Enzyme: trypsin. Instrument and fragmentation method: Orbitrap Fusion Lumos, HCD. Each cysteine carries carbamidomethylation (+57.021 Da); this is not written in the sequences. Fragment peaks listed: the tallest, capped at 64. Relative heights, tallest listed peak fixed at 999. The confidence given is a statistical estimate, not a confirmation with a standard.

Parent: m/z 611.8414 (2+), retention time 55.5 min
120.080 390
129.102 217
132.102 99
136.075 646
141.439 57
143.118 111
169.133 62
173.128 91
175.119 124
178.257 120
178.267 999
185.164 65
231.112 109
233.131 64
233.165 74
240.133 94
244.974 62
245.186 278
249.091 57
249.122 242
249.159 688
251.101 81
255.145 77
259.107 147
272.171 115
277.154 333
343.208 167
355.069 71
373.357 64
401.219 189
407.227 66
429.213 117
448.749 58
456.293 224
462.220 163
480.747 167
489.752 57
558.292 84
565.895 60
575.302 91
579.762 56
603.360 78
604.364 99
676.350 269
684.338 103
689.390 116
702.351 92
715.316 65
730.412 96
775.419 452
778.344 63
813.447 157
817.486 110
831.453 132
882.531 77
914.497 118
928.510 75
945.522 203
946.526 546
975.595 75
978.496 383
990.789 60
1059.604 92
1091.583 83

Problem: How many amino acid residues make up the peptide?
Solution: Residues: 10.

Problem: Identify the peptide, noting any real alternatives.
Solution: YLEKPVTM(+15.99)LL (0.99)

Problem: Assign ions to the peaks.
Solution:
- 132.102: y1
- 136.075: immonium Y
- 245.186: y2
- 249.159: a2
- 277.154: b2
- 407.227: b7-H2O²⁺
- 480.747: b8-H2O²⁺
- 489.752: b8²⁺
- 558.292: internal PVTM(+15.99)L
- 689.390: y6
- 730.412: b6
- 813.447: b7-H2O
- 817.486: y7
- 831.453: b7
- 882.531: y8-CH4SO
- 914.497: b8-CH4SO
- 928.510: y8-H2O
- 946.526: y8
- 978.496: b8
- 1059.604: y9
- 1091.583: b9

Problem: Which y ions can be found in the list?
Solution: y1, y2, y6, y7, y8 and y9.